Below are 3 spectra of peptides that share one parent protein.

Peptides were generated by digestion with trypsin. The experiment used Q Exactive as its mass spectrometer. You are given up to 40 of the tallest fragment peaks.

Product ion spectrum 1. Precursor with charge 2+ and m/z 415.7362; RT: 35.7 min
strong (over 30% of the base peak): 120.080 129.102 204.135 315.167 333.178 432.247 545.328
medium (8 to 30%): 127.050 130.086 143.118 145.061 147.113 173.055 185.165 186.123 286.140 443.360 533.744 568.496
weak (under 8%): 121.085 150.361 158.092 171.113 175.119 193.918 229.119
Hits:
1. DGLLVEGK	very strong
Fragment assignments: 204.135 y2 | 315.167 y3-H2O | 333.178 y3 | 545.328 y5 | 432.247 y4 | 129.102 y1-H2O | 147.113 y1 | 286.140 b3 | 173.055 b2 | 130.086 y1-NH3 | 145.061 a2 | 143.118 GL-CO internal | 186.123 y2-H2O | 171.113 GL internal | 229.119 VE internal

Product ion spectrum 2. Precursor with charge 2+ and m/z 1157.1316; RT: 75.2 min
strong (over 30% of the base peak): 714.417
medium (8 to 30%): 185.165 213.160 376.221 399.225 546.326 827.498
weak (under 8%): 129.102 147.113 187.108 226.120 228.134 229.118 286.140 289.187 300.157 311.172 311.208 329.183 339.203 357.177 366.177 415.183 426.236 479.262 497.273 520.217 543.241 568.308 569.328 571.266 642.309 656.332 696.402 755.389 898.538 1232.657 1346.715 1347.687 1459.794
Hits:
1. VLADVEGAVINGNYAIPAGLSAAK	very strong
Fragment assignments: 714.417 y8 | 376.221 y4 | 399.225 b4 | 213.160 b2 | 546.326 y6 | 185.165 a2 | 827.498 y9 | 300.157 LAD internal | 226.120 PAG internal | 339.203 IPAG internal | 755.389 b8 | 286.140 ADV internal | 357.177 VEGA internal | 696.402 y8-H2O | 228.134 IN internal | 289.187 y3 | 497.273 PAGLSA internal | 229.118 VE internal | 129.102 y1-H2O | 1346.715 y14 | 329.183 AGLS internal | 415.183 ADVE internal | 898.538 y10 | 147.113 y1 | 426.236 PAGLS internal | 1232.657 y13 | 1459.794 y15

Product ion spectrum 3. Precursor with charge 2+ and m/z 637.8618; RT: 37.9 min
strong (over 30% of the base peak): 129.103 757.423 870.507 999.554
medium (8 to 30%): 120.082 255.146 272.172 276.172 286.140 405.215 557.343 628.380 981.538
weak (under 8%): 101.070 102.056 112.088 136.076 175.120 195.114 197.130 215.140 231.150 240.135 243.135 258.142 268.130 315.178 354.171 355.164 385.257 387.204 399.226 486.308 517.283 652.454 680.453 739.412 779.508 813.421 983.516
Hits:
1. FKEIEAATLPR	very strong
Fragment assignments: 999.554 y9 | 870.507 y8 | 757.423 y7 | 628.380 y6 | 405.215 b3 | 255.146 y2-NH3 | 276.172 b2 | 120.082 imm F | 272.172 y2 | 557.343 y5 | 981.538 y9-H2O | 175.120 y1 | 387.204 b3-H2O | 215.140 TL internal | 486.308 y4 | 385.257 y3 | 243.135 EI internal | 739.412 y7-H2O | 102.056 imm E | 197.130 TL-H2O internal | 112.088 imm R-NH3

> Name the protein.
Lipoprotein (HMPREF9195_02372, A0AA87NN64, Treponema medium).

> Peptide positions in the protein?
FKEIEAATLPR (176-186), VLADVEGAVINGNYAIPAGLSAAK (187-210), DGLLVEGK (211-218).

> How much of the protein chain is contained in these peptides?
A total of 43 of 267 residues (16%).